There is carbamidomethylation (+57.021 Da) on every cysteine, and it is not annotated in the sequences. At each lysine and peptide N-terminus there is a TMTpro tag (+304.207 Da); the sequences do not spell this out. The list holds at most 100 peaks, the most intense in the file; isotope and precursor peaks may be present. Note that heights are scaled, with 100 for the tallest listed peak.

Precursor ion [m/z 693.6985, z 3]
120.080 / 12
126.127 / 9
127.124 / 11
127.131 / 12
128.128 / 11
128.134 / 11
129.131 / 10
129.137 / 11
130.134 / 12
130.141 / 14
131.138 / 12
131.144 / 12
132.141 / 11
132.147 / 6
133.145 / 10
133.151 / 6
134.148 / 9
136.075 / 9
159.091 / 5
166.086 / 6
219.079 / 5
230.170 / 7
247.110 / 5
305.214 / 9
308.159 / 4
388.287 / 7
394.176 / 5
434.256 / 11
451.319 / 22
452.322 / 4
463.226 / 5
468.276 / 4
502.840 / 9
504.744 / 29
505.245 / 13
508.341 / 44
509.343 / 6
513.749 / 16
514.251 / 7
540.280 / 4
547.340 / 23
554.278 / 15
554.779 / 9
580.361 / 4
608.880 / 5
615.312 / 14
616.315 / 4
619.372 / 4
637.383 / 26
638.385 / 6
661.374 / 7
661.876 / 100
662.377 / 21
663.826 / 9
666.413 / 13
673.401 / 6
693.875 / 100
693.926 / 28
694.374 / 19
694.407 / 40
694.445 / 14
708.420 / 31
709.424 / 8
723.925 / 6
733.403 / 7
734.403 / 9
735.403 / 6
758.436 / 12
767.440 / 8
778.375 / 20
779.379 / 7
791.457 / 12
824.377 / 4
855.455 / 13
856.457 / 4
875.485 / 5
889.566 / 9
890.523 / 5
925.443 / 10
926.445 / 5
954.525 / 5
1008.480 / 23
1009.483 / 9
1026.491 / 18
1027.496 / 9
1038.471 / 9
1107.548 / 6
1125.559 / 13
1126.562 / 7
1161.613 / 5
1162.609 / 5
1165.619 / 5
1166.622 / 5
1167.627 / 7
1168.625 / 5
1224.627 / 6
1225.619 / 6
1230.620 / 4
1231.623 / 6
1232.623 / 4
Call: YM(ox)YFTVVM(ox)AEGK
Probability: 0.99
Modified residues: oxidation on M2 and oxidation on M8
Elemental formula: C83[13C]14H149N15[15N]4O26S2
Calculated monoisotopic mass: 2078.0714 Da
Share of listed intensity explained: 45%
Species: Homo sapiens
Measured neutral mass: 2078.074 Da
Fragment ions:
- F immonium, 120.08
- reporter ion, 126.13
- reporter ion, 127.12
- reporter ion, 127.13
- reporter ion, 128.13
- reporter ion, 128.13
- reporter ion, 129.13
- reporter ion, 129.14
- reporter ion, 130.13
- reporter ion, 130.14
- reporter ion, 131.14
- reporter ion, 131.14
- reporter ion, 132.14
- reporter ion, 132.15
- reporter ion, 133.15
- reporter ion, 133.15
- reporter ion, 134.15
- Y immonium, 136.08
- intact tag, 305.21
- y1, 451.32
- y1 isotope, 452.32
- b1, 468.28
- y2, 508.34
- y2 isotope, 509.34
- b2, 615.31
- b2 isotope, 616.32
- y3-H2O, 619.37
- y3, 637.38
- y3 isotope, 638.39
- y4, 708.42
- y4 isotope, 709.42
- b3, 778.38
- b3 isotope, 779.38
- y5-CH4SO, 791.46
- y5, 855.46
- y5 isotope, 856.46
- y6-CH4SO, 890.52
- b4, 925.44
- b4 isotope, 926.45
- y6, 954.53
- b5-H2O, 1008.48
- b5-H2O isotope, 1009.48
- b5, 1026.49
- b5 isotope, 1027.50
- b6-H2O, 1107.55
- b6, 1125.56
- b6 isotope, 1126.56
- b7, 1224.63
- b7 isotope, 1225.62

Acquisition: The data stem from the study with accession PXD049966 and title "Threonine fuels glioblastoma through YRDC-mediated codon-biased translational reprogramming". Organism: Homo sapiens. Sample conditions: strain: GSC456; material: glioblastoma stem cells; health: glioblastoma; fraction: 04. The sample was digested using trypsin. Instrument = Orbitrap Fusion Lumos; fragmentation = HCD.